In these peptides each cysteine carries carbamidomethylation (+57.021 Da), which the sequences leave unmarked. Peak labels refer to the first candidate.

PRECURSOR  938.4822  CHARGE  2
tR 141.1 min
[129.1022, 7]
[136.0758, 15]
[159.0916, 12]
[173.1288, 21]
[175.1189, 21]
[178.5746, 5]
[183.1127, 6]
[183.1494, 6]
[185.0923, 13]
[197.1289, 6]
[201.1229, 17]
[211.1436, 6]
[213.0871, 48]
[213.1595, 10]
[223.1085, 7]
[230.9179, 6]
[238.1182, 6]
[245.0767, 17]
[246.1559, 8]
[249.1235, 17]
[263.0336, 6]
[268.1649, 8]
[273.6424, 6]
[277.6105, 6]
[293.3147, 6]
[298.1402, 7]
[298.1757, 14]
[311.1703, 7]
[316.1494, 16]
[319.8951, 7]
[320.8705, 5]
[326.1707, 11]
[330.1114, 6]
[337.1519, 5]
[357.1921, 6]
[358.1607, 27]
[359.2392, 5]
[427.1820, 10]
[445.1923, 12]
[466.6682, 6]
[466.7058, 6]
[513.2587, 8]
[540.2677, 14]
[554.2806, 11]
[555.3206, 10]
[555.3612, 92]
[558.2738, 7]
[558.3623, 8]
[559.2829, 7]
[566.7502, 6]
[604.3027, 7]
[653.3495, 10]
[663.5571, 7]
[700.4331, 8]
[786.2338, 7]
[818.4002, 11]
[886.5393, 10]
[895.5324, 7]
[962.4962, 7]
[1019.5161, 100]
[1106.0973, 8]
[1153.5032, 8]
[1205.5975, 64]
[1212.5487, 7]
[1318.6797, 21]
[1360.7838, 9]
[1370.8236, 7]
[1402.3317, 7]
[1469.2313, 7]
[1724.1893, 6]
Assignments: y1 175.1189 | y2 246.1559 | y3 359.2392 | y5 555.3612 | y8 962.4962 | y9 1019.5161 | y10 1205.5975 | y11 1318.6797 | b2 201.1229 | b3 316.1494 | b4 445.1923 | b5 558.2738 | b2-H2O 183.1127 | b3-H2O 298.1402 | b4-H2O 427.1820 | b5-H2O 540.2677 | b6-H2O 653.3495 | a2 173.1288 | internal DP-CO 185.0923 | internal PV 197.1289 | internal DP 213.0871 | internal VL 213.1595 | internal DE 245.0767 | internal LWG 357.1921 | internal DEL 358.1607 | immonium Y 136.0758 | immonium W 159.0916
Top candidate: TVDELLWGYEDPVLAR (0.99)
Monoisotopic mass: 1874.9414 Da
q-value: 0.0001
Species: Sparus aurata

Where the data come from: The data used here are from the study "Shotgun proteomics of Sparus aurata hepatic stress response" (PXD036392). Species sampled: Sparus aurata. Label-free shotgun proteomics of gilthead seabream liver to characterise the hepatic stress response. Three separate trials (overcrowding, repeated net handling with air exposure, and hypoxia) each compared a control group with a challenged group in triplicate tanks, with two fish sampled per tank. Conditions of this sample: material: liver; trial: overcrowding; time: 54 days. The protease here was trypsin. Data were collected on Q Exactive.